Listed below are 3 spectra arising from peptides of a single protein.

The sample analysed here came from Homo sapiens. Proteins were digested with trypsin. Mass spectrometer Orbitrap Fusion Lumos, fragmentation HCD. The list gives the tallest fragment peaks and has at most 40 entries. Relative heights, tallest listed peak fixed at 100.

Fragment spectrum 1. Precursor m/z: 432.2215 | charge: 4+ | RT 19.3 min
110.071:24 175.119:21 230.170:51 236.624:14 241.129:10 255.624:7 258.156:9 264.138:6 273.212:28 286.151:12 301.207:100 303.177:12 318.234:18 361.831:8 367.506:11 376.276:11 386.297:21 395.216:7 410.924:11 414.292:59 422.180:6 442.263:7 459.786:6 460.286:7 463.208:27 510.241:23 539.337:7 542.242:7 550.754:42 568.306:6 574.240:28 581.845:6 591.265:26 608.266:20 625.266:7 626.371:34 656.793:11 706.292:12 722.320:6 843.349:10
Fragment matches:
  301.21 b1
  414.29 b2
  230.17 cleaved tag
  550.75 y8++
  626.37 b4
  273.21 a1
  574.24 y4-NH3
  463.21 y3
  591.27 y4
  110.07 imm. H
  510.24 internal-DTRH
  386.30 a2
  175.12 y1
  608.27 y9++
  303.18 y2
  286.15 y2-NH3
  706.29 y5
  656.79 y10++
  367.51 y8+++
  843.35 y6
  258.16 internal-TR
  395.22 internal-TRH
  542.24 y8-NH3++
  442.26 b6++
  568.31 b8++
  422.18 y6++
  722.32 internal-PDTRHD
Assignment: [+229.1629]-AIPDTRHDQC[+57.0215]QR
Match confidence: 0.99

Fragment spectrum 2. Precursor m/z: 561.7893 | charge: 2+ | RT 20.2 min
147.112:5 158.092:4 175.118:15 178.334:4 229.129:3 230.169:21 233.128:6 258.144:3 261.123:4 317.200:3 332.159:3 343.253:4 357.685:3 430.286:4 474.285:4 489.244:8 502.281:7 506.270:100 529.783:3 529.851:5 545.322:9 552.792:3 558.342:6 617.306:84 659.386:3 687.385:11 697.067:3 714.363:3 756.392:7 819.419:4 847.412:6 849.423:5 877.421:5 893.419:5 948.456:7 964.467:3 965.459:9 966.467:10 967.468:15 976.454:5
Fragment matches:
  506.27 y4
  617.31 b4
  230.17 cleaved tag
  175.12 y1
  489.24 y4-NH3
  502.28 b3
  948.46 b7
  233.13 internal-PY-CO
  877.42 b6
  849.42 a6
  261.12 internal-PY
  158.09 y1-NH3
  474.29 a3
  317.20 b1
  229.13 y2-NH3
  332.16 internal-PYA
  714.36 b5
Assignment: [+229.1629]-SGQDPYAR
Match confidence: 0.99

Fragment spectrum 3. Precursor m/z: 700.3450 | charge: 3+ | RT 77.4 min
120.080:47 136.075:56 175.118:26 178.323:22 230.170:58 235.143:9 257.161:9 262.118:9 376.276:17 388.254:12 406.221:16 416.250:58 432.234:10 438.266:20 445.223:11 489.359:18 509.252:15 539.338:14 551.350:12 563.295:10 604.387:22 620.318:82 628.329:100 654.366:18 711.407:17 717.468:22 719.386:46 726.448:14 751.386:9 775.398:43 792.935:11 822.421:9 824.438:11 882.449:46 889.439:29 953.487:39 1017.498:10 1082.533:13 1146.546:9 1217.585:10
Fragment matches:
  628.33 b3
  620.32 y6
  230.17 cleaved tag
  416.25 b1
  136.08 imm. Y
  120.08 imm. F
  882.45 y8
  719.39 y7
  775.40 b4
  953.49 y9
  889.44 b5
  175.12 y1
  1082.53 y10
  388.25 a1
  563.30 y5
  1217.59 b8
  1017.50 b6
  262.12 internal-FN
  1146.55 b7
  257.16 y2-NH3
Assignment: [+229.1629]-WPDFNQEAYVGGTMVR
Match confidence: 0.99

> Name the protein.
Polypeptide N-acetylgalactosaminyltransferase 2 (GALNT2, Q10471).

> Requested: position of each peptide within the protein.
WPDFNQEAYVGGTMVR (78-93), SGQDPYAR (94-101), AIPDTRHDQCQR (117-128).

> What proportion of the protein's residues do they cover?
Of the 571 residues in the protein, the peptides cover 36, or 6%.